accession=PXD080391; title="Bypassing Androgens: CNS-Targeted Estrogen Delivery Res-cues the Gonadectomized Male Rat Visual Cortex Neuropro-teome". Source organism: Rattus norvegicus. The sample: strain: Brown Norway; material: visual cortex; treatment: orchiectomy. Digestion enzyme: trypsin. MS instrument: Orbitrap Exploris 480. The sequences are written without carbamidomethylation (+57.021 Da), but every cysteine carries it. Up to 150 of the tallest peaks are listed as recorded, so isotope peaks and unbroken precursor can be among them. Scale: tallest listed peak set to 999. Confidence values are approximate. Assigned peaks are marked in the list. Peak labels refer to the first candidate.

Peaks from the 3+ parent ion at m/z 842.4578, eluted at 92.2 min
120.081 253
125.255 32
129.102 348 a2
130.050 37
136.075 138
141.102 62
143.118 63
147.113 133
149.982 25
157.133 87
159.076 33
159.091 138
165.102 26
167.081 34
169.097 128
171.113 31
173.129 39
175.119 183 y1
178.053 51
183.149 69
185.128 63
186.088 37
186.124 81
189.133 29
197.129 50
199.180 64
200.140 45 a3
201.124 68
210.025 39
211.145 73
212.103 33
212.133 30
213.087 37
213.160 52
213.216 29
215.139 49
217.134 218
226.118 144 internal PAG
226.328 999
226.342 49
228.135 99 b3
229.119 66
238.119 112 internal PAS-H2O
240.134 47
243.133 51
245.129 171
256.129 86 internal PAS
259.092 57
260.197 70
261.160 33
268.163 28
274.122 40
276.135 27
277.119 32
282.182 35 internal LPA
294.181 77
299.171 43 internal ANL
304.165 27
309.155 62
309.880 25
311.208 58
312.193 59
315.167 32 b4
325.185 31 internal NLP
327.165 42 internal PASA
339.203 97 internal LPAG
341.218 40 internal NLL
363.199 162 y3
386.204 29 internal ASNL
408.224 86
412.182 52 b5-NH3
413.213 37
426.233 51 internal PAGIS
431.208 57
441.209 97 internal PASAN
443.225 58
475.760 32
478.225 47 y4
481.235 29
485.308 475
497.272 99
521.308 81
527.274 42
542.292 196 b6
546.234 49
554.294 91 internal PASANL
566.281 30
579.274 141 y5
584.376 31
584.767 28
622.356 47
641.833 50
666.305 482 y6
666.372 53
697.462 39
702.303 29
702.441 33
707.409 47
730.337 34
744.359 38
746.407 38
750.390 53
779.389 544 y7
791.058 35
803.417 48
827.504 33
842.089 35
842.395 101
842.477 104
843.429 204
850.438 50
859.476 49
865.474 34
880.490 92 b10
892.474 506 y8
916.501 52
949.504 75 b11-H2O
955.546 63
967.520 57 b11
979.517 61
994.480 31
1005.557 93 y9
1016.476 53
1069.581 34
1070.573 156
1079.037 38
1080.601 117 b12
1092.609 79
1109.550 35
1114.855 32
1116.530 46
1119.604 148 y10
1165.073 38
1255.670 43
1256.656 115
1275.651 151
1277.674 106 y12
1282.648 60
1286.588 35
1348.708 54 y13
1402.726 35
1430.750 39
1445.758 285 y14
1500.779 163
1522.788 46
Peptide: VGASNLPAGISLPASANLLLSTDSTR (confidence 0.99)
Modifications: none
Formula: C108H185N31O38
Calculated monoisotopic mass: 2524.3497 Da
Bond coverage: 17 of 25
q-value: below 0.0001
Organism: Rattus norvegicus
Neutral mass: 2524.352 Da
Residues whose order the peaks leave open: V1-A3, N5-L6, P7-I10, S15-A16, S24-T25